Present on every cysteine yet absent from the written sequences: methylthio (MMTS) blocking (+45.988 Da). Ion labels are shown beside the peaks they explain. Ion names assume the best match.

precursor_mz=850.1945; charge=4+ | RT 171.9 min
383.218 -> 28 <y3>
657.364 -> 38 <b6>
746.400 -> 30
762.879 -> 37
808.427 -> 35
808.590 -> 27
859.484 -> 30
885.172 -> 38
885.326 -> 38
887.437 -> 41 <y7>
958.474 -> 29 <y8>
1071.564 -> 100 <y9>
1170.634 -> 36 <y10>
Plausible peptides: {"VMIAEIPTLAIDSVEVETNTTVLADEFIAHR": "60%"}
Observed mass: 3396.749 Da

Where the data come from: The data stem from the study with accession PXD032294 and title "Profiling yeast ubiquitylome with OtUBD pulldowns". Species: Saccharomyces cerevisiae. Experimental condition: material: whole cell lysate, affinity pulldown eluate; medium: YPD; time: mid-exponential phase. The peptides result from digestion with trypsin. Instrument for these spectra: Q Exactive.